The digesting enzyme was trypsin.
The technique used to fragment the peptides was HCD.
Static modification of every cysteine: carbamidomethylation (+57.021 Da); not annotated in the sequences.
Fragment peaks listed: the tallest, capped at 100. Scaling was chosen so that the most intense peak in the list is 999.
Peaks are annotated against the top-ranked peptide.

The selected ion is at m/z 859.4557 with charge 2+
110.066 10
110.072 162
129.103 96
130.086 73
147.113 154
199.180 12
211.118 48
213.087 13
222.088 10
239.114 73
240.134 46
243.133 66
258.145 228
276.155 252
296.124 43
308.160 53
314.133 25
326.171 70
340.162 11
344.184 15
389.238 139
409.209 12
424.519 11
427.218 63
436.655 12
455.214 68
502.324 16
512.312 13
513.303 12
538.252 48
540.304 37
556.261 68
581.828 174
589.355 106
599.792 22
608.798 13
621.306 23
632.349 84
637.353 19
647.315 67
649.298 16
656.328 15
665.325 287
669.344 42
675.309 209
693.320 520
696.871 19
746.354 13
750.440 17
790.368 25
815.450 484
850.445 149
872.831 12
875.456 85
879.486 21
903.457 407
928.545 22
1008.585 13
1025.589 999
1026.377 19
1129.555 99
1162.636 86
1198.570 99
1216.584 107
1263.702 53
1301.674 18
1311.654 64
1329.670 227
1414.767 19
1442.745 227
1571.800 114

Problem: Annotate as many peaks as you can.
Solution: 147.113 [y1] | 276.155 [y2] | 389.238 [y3] | 502.324 [y4] | 589.355 [y5] | 815.450 [y7] | 1025.589 [y9] | 513.303 [y9²⁺] | 1162.636 [y10] | 581.828 [y10²⁺] | 1263.702 [y11] | 632.349 [y11²⁺] | 696.871 [y12²⁺] | 213.087 [b2] | 326.171 [b3] | 455.214 [b4] | 556.261 [b5] | 693.320 [b6] | 790.368 [b7] | 903.457 [b8] | 1129.555 [b10] | 1216.584 [b11] | 608.798 [b11²⁺] | 1329.670 [b12] | 1442.745 [b13] | 1571.800 [b14] | 129.103 [y1-H2O] | 130.086 [y1-NH3] | 258.145 [y2-H2O] | 308.160 [b3-H2O] | 538.252 [b5-H2O] | 675.309 [b6-H2O] | 1198.570 [b11-H2O] | 599.792 [b11-H2O²⁺] | 1311.654 [b12-H2O] | 656.328 [b12-H2O²⁺] | 427.218 [a4] | 665.325 [a6] | 1301.674 [a12] | 1414.767 [a13] | 850.445 [p-H2O²⁺] | 211.118 [internal TH-CO] | 239.114 [internal TH] | 243.133 [internal IE] | 296.124 [internal PES-H2O] | 314.133 [internal PES] | 344.184 [internal TIE] | 540.304 [internal PESLI] | 637.353 [internal PIPESL] | 669.344 [internal PESLIE] | 110.072 [imm(H)]

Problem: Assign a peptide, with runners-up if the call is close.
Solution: (pyro)-QTIETHPIPESLIEK - very high